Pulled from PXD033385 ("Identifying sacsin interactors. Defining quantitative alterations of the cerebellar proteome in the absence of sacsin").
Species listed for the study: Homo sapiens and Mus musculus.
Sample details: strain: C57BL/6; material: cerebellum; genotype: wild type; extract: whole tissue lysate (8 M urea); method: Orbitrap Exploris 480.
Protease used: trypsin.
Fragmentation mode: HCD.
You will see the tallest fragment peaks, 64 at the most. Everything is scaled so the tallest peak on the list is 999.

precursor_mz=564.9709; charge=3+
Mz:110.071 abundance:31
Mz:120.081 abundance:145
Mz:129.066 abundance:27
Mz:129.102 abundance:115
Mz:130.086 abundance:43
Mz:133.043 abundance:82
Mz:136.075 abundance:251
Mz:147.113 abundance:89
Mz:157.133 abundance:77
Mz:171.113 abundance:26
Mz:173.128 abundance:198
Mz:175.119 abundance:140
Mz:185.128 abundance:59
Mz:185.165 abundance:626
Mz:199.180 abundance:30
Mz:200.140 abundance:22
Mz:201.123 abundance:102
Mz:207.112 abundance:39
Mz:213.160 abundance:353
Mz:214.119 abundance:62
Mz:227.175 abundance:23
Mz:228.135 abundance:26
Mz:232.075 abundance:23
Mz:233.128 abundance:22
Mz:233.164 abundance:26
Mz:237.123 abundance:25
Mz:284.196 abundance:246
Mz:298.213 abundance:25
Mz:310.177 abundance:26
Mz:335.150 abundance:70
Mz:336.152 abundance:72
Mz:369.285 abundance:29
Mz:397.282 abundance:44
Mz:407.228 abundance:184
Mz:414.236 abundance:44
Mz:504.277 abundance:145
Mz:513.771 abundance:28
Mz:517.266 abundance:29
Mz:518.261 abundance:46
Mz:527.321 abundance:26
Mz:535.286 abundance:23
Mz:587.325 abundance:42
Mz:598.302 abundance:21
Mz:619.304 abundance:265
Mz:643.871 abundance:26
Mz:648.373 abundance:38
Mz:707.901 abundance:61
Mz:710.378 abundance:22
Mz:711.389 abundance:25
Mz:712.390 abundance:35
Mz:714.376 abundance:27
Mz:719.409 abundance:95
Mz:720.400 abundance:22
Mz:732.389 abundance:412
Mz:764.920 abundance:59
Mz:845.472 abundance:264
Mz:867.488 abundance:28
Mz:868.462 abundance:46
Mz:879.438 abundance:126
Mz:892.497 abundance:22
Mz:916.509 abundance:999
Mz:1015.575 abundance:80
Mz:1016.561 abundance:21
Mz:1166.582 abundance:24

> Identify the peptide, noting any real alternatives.
TVVNISSLC(cam)ALQPYK
Probability: 0.99
Other candidates: n/a

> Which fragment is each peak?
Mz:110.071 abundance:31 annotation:unknown
Mz:120.081 abundance:145 annotation:unknown
Mz:129.066 abundance:27 annotation:unknown
Mz:129.102 abundance:115 annotation:y1-H2O
Mz:130.086 abundance:43 annotation:y1-NH3
Mz:133.043 abundance:82 annotation:imm(C(cam))
Mz:136.075 abundance:251 annotation:imm(Y)
Mz:147.113 abundance:89 annotation:y1
Mz:157.133 abundance:77 annotation:unknown
Mz:171.113 abundance:26 annotation:unknown
Mz:173.128 abundance:198 annotation:a2
Mz:175.119 abundance:140 annotation:unknown
Mz:185.128 abundance:59 annotation:unknown
Mz:185.165 abundance:626 annotation:unknown
Mz:199.180 abundance:30 annotation:unknown
Mz:200.140 abundance:22 annotation:unknown
Mz:201.123 abundance:102 annotation:b2
Mz:207.112 abundance:39 annotation:unknown
Mz:213.160 abundance:353 annotation:unknown
Mz:214.119 abundance:62 annotation:unknown
Mz:227.175 abundance:23 annotation:unknown
Mz:228.135 abundance:26 annotation:unknown
Mz:232.075 abundance:23 annotation:unknown
Mz:233.128 abundance:22 annotation:unknown
Mz:233.164 abundance:26 annotation:unknown
Mz:237.123 abundance:25 annotation:unknown
Mz:284.196 abundance:246 annotation:unknown
Mz:298.213 abundance:25 annotation:unknown
Mz:310.177 abundance:26 annotation:y2
Mz:335.150 abundance:70 annotation:unknown
Mz:336.152 abundance:72 annotation:unknown
Mz:369.285 abundance:29 annotation:unknown
Mz:397.282 abundance:44 annotation:unknown
Mz:407.228 abundance:184 annotation:y3
Mz:414.236 abundance:44 annotation:b4
Mz:504.277 abundance:145 annotation:unknown
Mz:513.771 abundance:28 annotation:unknown
Mz:517.266 abundance:29 annotation:unknown
Mz:518.261 abundance:46 annotation:y4-NH3
Mz:527.321 abundance:26 annotation:b5
Mz:535.286 abundance:23 annotation:y4
Mz:587.325 abundance:42 annotation:unknown
Mz:598.302 abundance:21 annotation:unknown
Mz:619.304 abundance:265 annotation:unknown
Mz:643.871 abundance:26 annotation:unknown
Mz:648.373 abundance:38 annotation:y5
Mz:707.901 abundance:61 annotation:unknown
Mz:710.378 abundance:22 annotation:unknown
Mz:711.389 abundance:25 annotation:unknown
Mz:712.390 abundance:35 annotation:unknown
Mz:714.376 abundance:27 annotation:unknown
Mz:719.409 abundance:95 annotation:y6
Mz:720.400 abundance:22 annotation:unknown
Mz:732.389 abundance:412 annotation:unknown
Mz:764.920 abundance:59 annotation:unknown
Mz:845.472 abundance:264 annotation:unknown
Mz:867.488 abundance:28 annotation:unknown
Mz:868.462 abundance:46 annotation:unknown
Mz:879.438 abundance:126 annotation:y7
Mz:892.497 abundance:22 annotation:unknown
Mz:916.509 abundance:999 annotation:unknown
Mz:1015.575 abundance:80 annotation:unknown
Mz:1016.561 abundance:21 annotation:unknown
Mz:1166.582 abundance:24 annotation:y10
Probable second peptide in the scan: LVALLDTLDR (2+, m/z 564.84): y1 175.12, b2 213.16, b3 284.20, b4 397.28, y4 504.28, y5 619.30, y6 732.39, y7 845.47, y8 916.51, y9 1015.58